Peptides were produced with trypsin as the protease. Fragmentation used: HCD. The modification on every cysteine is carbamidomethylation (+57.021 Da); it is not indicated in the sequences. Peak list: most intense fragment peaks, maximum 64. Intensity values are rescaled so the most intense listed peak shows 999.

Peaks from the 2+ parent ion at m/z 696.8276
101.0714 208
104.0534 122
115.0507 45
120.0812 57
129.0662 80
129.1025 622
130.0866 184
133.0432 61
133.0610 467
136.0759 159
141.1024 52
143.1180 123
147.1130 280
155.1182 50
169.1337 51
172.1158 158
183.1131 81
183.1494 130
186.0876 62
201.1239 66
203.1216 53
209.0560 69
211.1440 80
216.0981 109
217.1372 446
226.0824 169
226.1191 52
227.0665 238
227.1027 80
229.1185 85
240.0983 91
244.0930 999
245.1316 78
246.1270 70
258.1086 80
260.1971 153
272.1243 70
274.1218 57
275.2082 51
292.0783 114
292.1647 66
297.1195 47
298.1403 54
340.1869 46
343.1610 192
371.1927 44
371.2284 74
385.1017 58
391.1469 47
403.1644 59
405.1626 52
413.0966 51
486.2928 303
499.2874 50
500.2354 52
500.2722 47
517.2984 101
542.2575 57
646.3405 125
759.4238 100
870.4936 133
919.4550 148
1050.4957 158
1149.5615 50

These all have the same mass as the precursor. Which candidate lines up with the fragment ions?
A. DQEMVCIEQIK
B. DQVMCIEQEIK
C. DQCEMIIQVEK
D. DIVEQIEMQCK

B

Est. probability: 0.99
Matched peaks:
mz,ion
147.1130,y1
260.1971,y2
517.2984,y4
646.3405,y5
759.4238,y6
919.4550,y7
1050.4957,y8
1149.5615,y9
244.0930,b2
343.1610,b3
129.1025,y1-H2O
130.0866,y1-NH3
371.2284,y3-H2O
499.2874,y4-H2O
500.2722,y4-NH3
226.0824,b2-H2O
227.0665,b2-NH3
216.0981,a2
371.1927,internal-IEQ
391.1469,internal-VMC
403.1644,internal-CIE
405.1626,internal-MCI
500.2354,internal-IEQE
101.0714,Imm-Q
104.0534,Imm-M
133.0432,Imm-C(cam)